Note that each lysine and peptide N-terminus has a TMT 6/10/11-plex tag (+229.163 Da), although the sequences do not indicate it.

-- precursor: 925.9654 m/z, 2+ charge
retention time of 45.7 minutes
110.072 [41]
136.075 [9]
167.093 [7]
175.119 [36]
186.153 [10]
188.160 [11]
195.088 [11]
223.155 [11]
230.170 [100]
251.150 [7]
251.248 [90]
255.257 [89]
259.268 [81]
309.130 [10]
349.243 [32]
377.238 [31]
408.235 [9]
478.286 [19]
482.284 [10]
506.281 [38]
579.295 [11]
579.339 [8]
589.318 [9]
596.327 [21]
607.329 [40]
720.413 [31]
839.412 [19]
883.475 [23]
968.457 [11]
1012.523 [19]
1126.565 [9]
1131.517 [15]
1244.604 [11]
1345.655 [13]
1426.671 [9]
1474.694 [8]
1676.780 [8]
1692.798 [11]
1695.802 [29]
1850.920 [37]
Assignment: FQ[Deamidated]TLYENENGHIR 99%
Theoretical neutral mass: 1849.9162 Da | Error: +0.0 ppm | Residues the ladder does not order: H11-I12
Fragment matches:
| m/z | ion |
|---|---|
| 175.119 | y1 |
| 482.284 | y4 |
| 596.327 | y5 |
| 839.412 | y7 |
| 968.457 | y8 |
| 1131.517 | y9 |
| 1244.604 | y10 |
| 1345.655 | y11 |
| 1474.694 | y12 |
| 377.238 | b1 |
| 506.281 | b2 |
| 607.329 | b3 |
| 720.413 | b4 |
| 883.475 | b5 |
| 1012.523 | b6 |
| 1126.565 | b7 |
| 1426.671 | b10 |
| 408.235 | y3-NH3 |
| 579.295 | y5-NH3 |
| 589.318 | b3-H2O |
| 349.243 | a1 |
| 478.286 | a2 |
| 579.339 | a3 |
| 1850.920 | precursor |
| 167.093 | GH-CO internal |
| 195.088 | GH internal |
| 223.155 | HI-CO internal |
| 251.150 | HI internal |
| 309.130 | NGH internal |
| 110.072 | imm(H) |
| 136.075 | imm(Y) |
| 230.170 | whole tag |

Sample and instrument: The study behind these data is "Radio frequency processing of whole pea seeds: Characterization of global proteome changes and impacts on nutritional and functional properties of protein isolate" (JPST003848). Taxon: Lathyrus oleraceus subsp. oleraceus. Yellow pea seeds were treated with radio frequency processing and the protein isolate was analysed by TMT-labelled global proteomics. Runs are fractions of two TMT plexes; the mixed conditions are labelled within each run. Sample details: material: seed protein isolate. Enzymatic digestion was performed using trypsin. Recorded on Q Exactive.